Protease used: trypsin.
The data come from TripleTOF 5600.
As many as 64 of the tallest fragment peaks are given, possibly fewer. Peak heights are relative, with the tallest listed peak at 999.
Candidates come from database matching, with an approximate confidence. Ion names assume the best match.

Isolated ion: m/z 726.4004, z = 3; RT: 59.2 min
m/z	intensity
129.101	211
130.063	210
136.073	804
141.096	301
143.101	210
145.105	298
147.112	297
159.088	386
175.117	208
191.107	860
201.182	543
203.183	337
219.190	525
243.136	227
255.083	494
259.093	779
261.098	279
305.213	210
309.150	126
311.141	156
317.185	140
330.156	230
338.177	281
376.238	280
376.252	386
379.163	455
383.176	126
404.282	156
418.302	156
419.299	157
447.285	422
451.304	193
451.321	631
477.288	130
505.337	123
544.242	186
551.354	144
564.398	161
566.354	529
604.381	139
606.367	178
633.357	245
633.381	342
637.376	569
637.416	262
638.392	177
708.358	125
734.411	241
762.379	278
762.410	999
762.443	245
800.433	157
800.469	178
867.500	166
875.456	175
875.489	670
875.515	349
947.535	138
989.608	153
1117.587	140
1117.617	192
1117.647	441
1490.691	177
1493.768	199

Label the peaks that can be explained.
y(1) +K[+304.2054]	451.32
y(2) +D	566.35
y(3) +A	637.38
y(4) +Y	800.43
b(1) +[+304.2054]-A	376.25
b(2) +A	447.29
b(3) +W	633.36
b(4) +E	762.41
b(5) +L	875.49
b(7) +LE	1117.62
a(2)	419.30
a(4)	734.41
imm(Y)	136.07
whole tag	305.21

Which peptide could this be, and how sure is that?
[+304.2054]-AAWELLEIFYADK[+304.2054], 0.99

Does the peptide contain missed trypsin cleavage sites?
No site was missed.

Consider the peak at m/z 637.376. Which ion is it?
m/z 637.376 is y(3): the last 3 residues (ADK), charge 1+.

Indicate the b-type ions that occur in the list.
b1, b2, b3, b4, b5 and b7.